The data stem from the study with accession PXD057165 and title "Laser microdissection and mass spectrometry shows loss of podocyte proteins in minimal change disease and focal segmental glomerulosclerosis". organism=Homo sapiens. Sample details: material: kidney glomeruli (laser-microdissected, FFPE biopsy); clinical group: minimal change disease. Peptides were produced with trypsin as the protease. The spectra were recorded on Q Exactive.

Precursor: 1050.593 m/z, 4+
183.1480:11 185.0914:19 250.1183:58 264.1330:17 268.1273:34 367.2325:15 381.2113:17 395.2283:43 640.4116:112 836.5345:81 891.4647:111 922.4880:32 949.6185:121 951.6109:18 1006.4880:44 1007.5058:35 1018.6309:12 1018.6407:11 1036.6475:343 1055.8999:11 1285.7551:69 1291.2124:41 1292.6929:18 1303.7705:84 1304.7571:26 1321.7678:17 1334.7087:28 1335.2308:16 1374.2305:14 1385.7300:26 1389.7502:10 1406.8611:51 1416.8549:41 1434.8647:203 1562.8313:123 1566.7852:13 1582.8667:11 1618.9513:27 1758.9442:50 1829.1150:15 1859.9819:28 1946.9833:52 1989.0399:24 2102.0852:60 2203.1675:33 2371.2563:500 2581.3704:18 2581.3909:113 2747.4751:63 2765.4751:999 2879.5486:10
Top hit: RLGSLLPVLSPTSLPSPLPATLETPVPAFLKN(+0.98)QEFLQAR
Reliability: 0.85
Modified residues: deamidation on N32
Chemical formula: C194H316N48O55
Explained intensity: 86%
Cleavages seen: 16 of 38
Protein: Nestin (NES, P48681)
Position in protein: 343-381
Species: Homo sapiens
Neutral mass: 4198.343 Da
Order taken from the database: R1-L6, P7-V8, P11-S13, P17-L18, P19-A20, T21-L22, P25-V26, P27-K31, Q33-R39
Peak labels: 891.46 [y7] | 1006.49 [y8] | 1562.83 [y13] | 1758.94 [y15] | 1859.98 [y16] | 1989.04 [y17] | 2203.17 [y19] | 2371.26 [y21] | 2581.39 [y23] | 1291.21 [y23²⁺] | 1334.71 [y24²⁺] | 2765.48 [y25] | 922.49 [y25³⁺] | 640.41 [b6] | 836.53 [b8] | 949.62 [b9] | 1036.65 [b10] | 1321.77 [b13] | 1434.86 [b14] | 1618.95 [b16] | 1829.12 [b18] | 2747.48 [y25-H2O] | 1374.23 [y25-H2O²⁺] | 1018.64 [b10-H2O] | 1303.77 [b13-H2O] | 1304.76 [b13-NH3] | 1416.85 [b14-H2O] | 1406.86 [a14] | 185.09 [int SP] | 395.23 [int LPSP]